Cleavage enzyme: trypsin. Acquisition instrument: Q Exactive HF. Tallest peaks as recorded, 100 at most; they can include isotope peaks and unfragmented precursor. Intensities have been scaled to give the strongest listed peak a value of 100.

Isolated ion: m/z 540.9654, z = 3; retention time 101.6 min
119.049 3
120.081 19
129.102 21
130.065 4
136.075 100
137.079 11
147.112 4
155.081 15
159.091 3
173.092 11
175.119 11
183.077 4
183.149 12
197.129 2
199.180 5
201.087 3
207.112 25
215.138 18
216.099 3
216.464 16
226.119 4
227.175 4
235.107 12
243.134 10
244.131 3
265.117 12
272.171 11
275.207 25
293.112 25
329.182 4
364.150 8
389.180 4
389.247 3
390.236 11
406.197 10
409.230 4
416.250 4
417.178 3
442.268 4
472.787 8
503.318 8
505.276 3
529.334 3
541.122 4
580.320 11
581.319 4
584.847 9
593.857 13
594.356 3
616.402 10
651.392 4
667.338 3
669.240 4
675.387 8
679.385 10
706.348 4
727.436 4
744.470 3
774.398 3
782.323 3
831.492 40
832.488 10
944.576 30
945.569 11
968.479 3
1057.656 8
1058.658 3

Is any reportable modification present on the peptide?
No, none.

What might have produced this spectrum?
EAAYEILSQLLDKK 99%

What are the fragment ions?
129.102 is y1-18; 136.075 is imm. Y; 137.079 is imm. Y iso1; 147.112 is y1; 173.092 is a2; 183.077 is b2-18; 199.180 is int(IL-28); 201.087 is b2; 207.112 is int(AY-28); 215.138 is int(EI-28); 216.099 is int(SQ); 227.175 is int(IL); 235.107 is int(AY); 243.134 is int(EI); 244.131 is a3; 265.117 is int(YE-28); 275.207 is y2; 293.112 is int(YE); 329.182 is int(LSQ); 364.150 is int(AYE); 390.236 is y3; 406.197 is int(YEI); 416.250 is y7^2+; 417.178 is b4-18; 442.268 is int(ILSQ); 472.787 is y8^2+; 503.318 is y4; 529.334 is y9^2+; 584.847 is y10-18^2+; 593.857 is y10^2+; 594.356 is y10^2+ iso1; 616.402 is y5; 675.387 is y11^2+; 727.436 is y6-17; 831.492 is y7; 832.488 is y7 iso1; 944.576 is y8; 1057.656 is y9; 1058.658 is y9 iso1